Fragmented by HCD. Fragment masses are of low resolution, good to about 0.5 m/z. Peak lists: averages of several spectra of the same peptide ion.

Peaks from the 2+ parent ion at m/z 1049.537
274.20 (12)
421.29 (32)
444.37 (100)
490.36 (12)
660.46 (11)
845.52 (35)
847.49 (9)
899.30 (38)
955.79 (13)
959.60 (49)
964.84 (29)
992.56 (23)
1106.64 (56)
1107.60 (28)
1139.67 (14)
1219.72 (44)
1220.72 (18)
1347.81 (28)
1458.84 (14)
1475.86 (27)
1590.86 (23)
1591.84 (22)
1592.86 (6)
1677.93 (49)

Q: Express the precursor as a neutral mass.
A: Neutral mass = 2 × (m/z − 1.00728) = 2097.059 Da.

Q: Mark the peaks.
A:
  274.20 y2+ +VR
  444.37 y4+ +GL
  660.46 y6+ +TD
  845.52 y9+ +GGA
  959.60 y10+ +N
  1106.64 y11+ +F
  1219.72 y12+ +L
  1347.81 y13+ +Q
  1475.86 y14+ +Q
  1590.86 y15+ +D
  1677.93 y16+ +S
  964.84 y18++ +LH
  421.29 b4+
  992.56 b9+
  1139.67 b10+ +F
  1458.84 y14-NH3+
  899.30 y17-H2O++
  955.79 y18-H2O++
  490.36 b5-H2O+
  847.49 b17-H2O++
  1107.60 y11+ isotope
  1220.72 y12+ isotope
  1591.84 y15+ isotope

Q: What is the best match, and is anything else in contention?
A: GLLHSDQQLFNGGATDGLVR
Confidence in the match: 99%

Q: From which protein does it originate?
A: Peroxidase 70 (PER70, A5H452), residues 261 to 280.

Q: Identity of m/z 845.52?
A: At m/z 845.52: y9+, corresponding to the last 9 residues (GGATDGLVR), charge 1+.